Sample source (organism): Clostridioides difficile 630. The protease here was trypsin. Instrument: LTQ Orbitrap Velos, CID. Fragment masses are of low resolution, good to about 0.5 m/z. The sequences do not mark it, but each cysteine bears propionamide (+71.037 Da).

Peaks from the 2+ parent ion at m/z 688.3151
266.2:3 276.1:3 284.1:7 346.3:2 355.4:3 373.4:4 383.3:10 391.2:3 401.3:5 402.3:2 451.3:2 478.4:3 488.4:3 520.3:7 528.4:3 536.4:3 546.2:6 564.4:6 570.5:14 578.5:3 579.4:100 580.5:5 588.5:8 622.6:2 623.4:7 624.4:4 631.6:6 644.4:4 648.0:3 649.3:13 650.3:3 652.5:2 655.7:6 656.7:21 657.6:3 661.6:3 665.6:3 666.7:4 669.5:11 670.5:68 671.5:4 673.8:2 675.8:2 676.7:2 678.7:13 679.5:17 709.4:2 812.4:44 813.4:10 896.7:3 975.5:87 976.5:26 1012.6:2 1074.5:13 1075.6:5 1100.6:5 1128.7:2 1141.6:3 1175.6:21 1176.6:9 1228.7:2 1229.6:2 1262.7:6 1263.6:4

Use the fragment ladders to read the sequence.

With a charge of 2+, the precursor at m/z 688.3151 amounts to 1374.616 Da as a neutral molecule.

Reading from the C-terminal end, the y series starts at water plus a proton (19.018):
y2 276.1: +257.1 = a gap that may be A + W, or E + K/Q, or R + T (this step gives no order)
y3 391.2: +115.1 = D
y4 520.3: +129.1 = E
y5 649.3: +129.0 = E
y6 812.4: +163.1 = Y
y7 975.5: +163.1 = Y
y8 1074.5: +99.0 = V
y9 1175.6: +101.1 = T
y10 1262.7: +87.1 = S
From the last y ion to the intact peptide (MH+): 112.9 = L/I

The b series is read from the N-terminus and starts from a proton (1.007):
b 401.3: +400.3 = a gap, not read here
b 564.4: +163.1 = Y
b 1100.6: +536.2 = a gap, not read here
b 1229.6: +129.0 = E
Delta mass, final b ion to full peptide (MH+ minus water): 128.0 = K/Q

This spectrum was matched to ISTVYYEEDEK, which has a computed mass of 1374.619 Da. The ladders do not distinguish L from I or K from Q.

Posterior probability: 99%
Assignments: 276.1 (y2); 383.3 (b4-H2O); 391.2 (y3); 401.3 (b4); 488.4 (y7++); 520.3 (y4); 564.4 (b5); 579.4 (y9-H2O++); 588.5 (y9++); 649.3 (y5); 650.3 (y5 iso1); 679.5 (precursor-H2O++); 709.4 (b6-H2O); 812.4 (y6); 813.4 (y6 iso1); 975.5 (y7); 976.5 (y7 iso1); 1074.5 (y8); 1075.6 (y8 iso1); 1100.6 (b9); 1175.6 (y9); 1176.6 (y9 iso1); 1229.6 (b10); 1262.7 (y10); 1263.6 (y10 iso1)